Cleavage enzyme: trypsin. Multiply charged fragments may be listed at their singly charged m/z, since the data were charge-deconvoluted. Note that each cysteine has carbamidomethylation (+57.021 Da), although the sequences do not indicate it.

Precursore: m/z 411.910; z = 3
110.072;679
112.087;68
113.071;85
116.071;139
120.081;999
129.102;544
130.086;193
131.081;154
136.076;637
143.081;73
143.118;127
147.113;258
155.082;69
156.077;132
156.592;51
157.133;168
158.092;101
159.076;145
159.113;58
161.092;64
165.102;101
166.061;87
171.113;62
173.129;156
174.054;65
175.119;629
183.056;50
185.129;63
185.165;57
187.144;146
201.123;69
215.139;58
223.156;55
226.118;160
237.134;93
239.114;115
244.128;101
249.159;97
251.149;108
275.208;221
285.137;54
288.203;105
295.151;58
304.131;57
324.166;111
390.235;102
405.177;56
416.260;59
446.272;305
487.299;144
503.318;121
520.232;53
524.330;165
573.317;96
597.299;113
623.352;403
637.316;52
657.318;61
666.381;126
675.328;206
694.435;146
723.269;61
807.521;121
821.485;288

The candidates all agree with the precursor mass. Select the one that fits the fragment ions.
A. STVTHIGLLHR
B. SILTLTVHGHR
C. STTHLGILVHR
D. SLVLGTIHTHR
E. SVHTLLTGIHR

The answer is C, STTHLGILVHR. Looking at matched b and y ions, we get 2 for A, 3 for B, 6 for C, 4 for D and 3 for E.

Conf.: high
Peaks accounted for: Imm-H 110.072, Imm-R-NH3 112.087, y2++ 156.592, y1-NH3+ 158.092, a2+ 161.092, y1+ 175.119, y2-NH3+ 295.151, y4+ 524.330, b6+ 597.299, y6+ 694.435, y7+ 807.521